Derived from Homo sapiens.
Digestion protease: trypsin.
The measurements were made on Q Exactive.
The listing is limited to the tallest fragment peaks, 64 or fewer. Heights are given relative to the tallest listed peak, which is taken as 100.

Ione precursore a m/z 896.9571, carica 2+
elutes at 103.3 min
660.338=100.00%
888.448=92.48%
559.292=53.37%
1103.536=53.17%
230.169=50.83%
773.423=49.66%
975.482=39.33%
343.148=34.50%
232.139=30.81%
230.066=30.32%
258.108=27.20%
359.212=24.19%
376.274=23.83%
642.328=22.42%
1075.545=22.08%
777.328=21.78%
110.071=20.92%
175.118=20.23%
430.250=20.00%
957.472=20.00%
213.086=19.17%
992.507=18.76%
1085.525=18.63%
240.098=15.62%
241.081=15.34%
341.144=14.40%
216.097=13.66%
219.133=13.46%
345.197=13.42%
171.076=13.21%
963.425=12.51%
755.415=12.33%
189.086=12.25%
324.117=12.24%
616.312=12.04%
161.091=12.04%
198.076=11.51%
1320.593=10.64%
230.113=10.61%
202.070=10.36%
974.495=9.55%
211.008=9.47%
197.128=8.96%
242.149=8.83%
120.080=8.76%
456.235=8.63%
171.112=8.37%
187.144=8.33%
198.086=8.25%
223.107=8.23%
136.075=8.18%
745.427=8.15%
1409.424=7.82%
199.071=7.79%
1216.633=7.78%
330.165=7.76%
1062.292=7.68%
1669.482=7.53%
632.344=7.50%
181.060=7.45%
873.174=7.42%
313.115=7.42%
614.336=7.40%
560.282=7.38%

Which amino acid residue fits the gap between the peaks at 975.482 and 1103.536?
The interval measures 128.054 and matches glutamine (Q), residue mass 128.059.

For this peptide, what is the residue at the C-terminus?
L/I = leucine or isoleucine.

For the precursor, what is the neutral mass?
Taking the proton mass 1.00728 off the m/z and then multiplying by 2 gives 1791.900 Da.

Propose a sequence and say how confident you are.
(tmt)-EAQ(deam)TLDSQIQETSI (confidence 99%)

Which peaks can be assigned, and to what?
m/z 219.133: y2
m/z 359.212: b1
m/z 430.250: b2
m/z 559.292: b3
m/z 660.338: b4
m/z 773.423: b5
m/z 888.448: b6
m/z 975.482: b7
m/z 1103.536: b8
m/z 1216.633: b9
m/z 642.328: b4-H2O
m/z 755.415: b5-H2O
m/z 957.472: b7-H2O
m/z 1085.525: b8-H2O
m/z 632.344: a4
m/z 745.427: a5
m/z 1075.545: a8
m/z 161.091: internal-TS-CO
m/z 171.076: internal-TS-H2O
m/z 189.086: internal-TS
m/z 198.086: internal-SQ-H2O
m/z 216.097: internal-SQ
m/z 230.113: internal-QE-CO
m/z 240.098: internal-QE-H2O
m/z 242.149: internal-QI
m/z 258.108: internal-QE
m/z 330.165: internal-TLD
m/z 230.169: whole tag

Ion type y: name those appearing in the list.
y2.

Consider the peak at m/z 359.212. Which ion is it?
Peak at m/z 359.212, assigned b1: the first residue (E), charge 1+.

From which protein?
Microtubule-associated protein 4 (MAP4, P27816), residues 1139 to 1152.